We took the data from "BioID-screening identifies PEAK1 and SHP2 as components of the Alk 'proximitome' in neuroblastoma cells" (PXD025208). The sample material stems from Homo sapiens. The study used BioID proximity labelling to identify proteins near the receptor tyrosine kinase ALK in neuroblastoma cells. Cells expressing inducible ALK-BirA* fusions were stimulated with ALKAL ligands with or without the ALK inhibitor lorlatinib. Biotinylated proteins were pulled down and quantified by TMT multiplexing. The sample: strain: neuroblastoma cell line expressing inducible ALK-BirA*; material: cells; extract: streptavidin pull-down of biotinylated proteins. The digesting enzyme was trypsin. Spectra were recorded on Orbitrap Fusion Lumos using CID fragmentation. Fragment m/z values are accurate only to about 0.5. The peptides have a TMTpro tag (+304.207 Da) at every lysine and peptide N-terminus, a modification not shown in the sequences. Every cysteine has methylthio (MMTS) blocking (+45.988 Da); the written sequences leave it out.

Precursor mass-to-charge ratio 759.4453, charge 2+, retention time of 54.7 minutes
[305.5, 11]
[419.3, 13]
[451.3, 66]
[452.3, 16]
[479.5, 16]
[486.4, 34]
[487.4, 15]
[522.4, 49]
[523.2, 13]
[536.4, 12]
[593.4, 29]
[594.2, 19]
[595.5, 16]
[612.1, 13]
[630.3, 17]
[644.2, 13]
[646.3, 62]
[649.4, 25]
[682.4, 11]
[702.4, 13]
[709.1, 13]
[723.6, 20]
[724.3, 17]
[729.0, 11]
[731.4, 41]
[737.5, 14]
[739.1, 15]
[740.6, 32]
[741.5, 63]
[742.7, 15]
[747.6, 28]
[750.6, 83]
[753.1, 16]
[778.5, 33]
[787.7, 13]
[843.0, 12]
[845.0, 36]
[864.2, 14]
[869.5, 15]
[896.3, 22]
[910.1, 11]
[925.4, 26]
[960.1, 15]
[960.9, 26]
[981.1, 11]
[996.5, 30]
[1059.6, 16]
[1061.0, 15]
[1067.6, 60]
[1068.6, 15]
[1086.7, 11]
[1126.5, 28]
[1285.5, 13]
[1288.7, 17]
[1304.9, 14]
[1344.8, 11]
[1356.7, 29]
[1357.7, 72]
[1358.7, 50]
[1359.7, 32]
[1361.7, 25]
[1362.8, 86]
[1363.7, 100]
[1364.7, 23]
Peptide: SSGLEFAAK, probability 99%
Modifications: only the fixed ones
Molecular formula: C56[13C]14H114N12[15N]4O20
Monoisotopic mass: 1516.8746 Da
Mass error: +0.9 ppm
Share of listed intensity explained: 30%
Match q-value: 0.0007
Protein: Striated muscle preferentially expressed protein kinase (SPEG, Q15772)
Residues: 1622-1630
Taxon: Homo sapiens
Observed mass: 1516.876 Da
Order not fixed by the main ion series: S2-G3
Matched peaks: 451.3 is y1 or a2; 522.4 is y2; 523.2 is y2+i; 536.4 is b3; 593.4 is y3; 649.4 is b4; 740.6 is y4; 750.6 is parent-18^2; 778.5 is b5; 869.5 is y5; 925.4 is b6; 996.5 is b7; 1067.6 is b8; 1068.6 is b8+i; 1126.5 is y8